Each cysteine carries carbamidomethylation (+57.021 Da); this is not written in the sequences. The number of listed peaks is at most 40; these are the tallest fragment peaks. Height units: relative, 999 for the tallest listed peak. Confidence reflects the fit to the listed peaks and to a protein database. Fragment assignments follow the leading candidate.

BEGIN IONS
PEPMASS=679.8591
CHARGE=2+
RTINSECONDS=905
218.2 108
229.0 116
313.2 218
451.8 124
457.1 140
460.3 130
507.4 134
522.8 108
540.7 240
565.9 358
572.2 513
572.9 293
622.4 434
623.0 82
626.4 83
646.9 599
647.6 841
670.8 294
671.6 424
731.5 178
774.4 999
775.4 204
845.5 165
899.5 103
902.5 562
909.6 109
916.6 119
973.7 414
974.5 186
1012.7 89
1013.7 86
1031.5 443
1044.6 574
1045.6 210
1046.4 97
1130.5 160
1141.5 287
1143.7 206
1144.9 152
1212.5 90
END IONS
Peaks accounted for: 218.2 = y2, 460.3 = y4, 774.4 = y7, 902.5 = y8, 451.8 = y8^2, 1031.5 = y9, 1130.5 = y10, 565.9 = y10^2, 622.4 = y11^2, 229.0 = b2, 457.1 = b4, 899.5 = b8, 1012.7 = b9, 1141.5 = b10, 1212.5 = b11, 572.2 = y5-NH3, 670.8 = prec-H2O^2, 775.4 = y7 13C
ID: DIVEKGQEIEAK [99%]
Elemental formula: C58H99N15O22
Error: -3.9 ppm
Matched intensity: 48%
Bonds covered: 9 of 11
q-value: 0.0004
Protein match: 4-hydroxy-3-methylbut-2-enyl diphosphate reductase (ispH, A0A1F2PHE8)
Organism: Acetobacterium wieringae
Observed mass: 1357.704 Da
Residues whose order the peaks leave open: G6-E8

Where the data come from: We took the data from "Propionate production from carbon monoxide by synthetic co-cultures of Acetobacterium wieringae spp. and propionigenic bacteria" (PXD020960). The study covers Acetobacterium wieringae and Anaerotignum neopropionicum DSM 3847. Experimental condition: strain: Acetobacterium wieringae strain JM + Anaerotignum neopropionicum DSM 3847; material: cell pellet; treatment: carbon monoxide with 20 mM acetate; medium: basal medium with 1 mM formate, 0.1 g/L yeast extract, 20 mM acetate, CO/N2/CO2 (50:30:20) headspace; time: day 4; extract: SDS lysate, in-gel trypsin digest; fraction: gel slice 2. The protease here was trypsin. Peptides were fragmented with CID and the spectra were recorded on LTQ Orbitrap. MS2 resolution: low (0.5 m/z tolerance).